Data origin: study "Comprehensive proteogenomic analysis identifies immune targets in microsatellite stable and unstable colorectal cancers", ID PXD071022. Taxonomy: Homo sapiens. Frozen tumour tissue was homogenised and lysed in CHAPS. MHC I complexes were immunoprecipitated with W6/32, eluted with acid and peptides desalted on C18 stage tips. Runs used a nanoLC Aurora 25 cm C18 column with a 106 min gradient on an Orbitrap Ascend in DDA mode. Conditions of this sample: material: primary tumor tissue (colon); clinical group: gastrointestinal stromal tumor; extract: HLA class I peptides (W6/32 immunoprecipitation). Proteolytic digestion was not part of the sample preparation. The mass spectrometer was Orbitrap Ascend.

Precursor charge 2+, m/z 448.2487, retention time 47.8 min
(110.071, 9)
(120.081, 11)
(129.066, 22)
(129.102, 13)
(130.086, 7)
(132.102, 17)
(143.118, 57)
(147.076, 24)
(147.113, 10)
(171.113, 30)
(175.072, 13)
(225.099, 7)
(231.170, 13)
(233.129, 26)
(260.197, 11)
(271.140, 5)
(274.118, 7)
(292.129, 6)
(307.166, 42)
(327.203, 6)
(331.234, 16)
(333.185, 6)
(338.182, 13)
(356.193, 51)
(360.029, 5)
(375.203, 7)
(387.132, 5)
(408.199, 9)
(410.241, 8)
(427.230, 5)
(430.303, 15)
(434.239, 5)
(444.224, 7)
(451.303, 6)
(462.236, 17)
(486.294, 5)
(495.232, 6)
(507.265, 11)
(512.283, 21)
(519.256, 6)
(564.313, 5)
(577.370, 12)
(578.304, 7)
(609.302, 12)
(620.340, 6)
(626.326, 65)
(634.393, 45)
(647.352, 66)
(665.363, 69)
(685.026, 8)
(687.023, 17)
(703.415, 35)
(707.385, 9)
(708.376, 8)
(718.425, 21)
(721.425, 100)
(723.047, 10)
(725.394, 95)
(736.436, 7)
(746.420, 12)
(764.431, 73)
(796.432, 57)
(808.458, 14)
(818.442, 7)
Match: SSSGFVAIK
Conf.: 99%
Mods: none | Calculated monoisotopic mass: 894.4811 Da | Precursor error: +2.0 ppm | Explained intensity: 26% | Cleavages seen: 8 of 8 | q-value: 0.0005 | Source protein: SH3 domain-binding glutamic acid-rich-like protein 2 (SH3BGRL2, Q9UJC5) | Measured neutral mass: 894.483 Da | Order not shown by the fragments: none
Ions assigned:
* 147.11 = y1+
* 260.20 = y2+
* 331.23 = y3+
* 430.30 = y4+
* 577.37 = y5+
* 634.39 = y6+
* 721.43 = y7+
* 808.46 = y8+
* 175.07 = b2+
* 129.10 = y1-H2O+
* 130.09 = y1-NH3+
* 703.42 = y7-H2O+
* 147.08 = a2+
* 274.12 = internal-SGF-H2O
* 292.13 = internal-SGF
* 375.20 = internal-GFVA
* 120.08 = F immonium
Probable second peptide in the scan: VAVNGVHSL [z=2] - y1+ 132.10, b2+ 171.11, y3+ 356.19, y5+ 512.28, y6+ 626.33, y7+ 725.39, y8+ 796.43